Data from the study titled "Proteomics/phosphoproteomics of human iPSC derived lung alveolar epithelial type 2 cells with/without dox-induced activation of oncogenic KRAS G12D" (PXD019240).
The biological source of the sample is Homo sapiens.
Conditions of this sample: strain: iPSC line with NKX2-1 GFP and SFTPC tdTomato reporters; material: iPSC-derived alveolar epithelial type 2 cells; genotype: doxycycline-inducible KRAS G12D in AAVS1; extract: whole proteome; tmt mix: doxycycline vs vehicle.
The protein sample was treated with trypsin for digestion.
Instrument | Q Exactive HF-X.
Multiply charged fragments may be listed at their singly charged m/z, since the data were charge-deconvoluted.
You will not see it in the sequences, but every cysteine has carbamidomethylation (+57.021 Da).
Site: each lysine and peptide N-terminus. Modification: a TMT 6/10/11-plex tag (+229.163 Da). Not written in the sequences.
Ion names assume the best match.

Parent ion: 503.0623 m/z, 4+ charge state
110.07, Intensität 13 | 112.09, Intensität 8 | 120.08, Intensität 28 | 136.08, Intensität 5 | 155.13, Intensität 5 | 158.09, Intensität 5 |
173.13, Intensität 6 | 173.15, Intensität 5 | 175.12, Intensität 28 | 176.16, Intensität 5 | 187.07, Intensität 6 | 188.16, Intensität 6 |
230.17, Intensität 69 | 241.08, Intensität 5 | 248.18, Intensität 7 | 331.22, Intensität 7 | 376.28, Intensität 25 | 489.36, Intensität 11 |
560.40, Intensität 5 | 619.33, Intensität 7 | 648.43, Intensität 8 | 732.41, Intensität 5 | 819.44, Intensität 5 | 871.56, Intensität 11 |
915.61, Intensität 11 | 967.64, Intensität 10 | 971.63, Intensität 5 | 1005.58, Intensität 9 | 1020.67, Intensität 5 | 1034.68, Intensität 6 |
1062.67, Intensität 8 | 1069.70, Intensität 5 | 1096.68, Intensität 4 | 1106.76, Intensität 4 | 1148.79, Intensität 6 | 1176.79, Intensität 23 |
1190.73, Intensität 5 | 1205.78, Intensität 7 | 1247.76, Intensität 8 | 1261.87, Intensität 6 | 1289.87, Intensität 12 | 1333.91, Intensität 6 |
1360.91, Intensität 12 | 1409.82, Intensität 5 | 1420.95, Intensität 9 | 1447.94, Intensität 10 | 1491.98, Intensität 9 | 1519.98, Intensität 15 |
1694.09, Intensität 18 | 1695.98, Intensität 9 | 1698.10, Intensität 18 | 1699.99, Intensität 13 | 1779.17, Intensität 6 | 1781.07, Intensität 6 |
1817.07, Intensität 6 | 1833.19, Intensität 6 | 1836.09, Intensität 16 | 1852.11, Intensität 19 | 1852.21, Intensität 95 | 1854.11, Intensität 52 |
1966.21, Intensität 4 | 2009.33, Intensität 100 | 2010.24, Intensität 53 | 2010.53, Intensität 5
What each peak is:
m/z 112.09: R-NH3 immonium
m/z 120.08: F immonium
m/z 158.09: y1-NH3
m/z 175.12: y1
m/z 230.17: whole tag
m/z 331.22: b1
m/z 915.61: b5
m/z 1034.68: a6
m/z 1062.67: b6
m/z 1190.73: b7
m/z 1247.76: b8
Top candidate: TIGKGFQGVMKR
Reliability: 90%
Close rivals: none
Calculated mass: 2008.2224 Da | Share of listed intensity explained: 20% | Cleavages seen: 6 of 11 | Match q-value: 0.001 | Taxon: Homo sapiens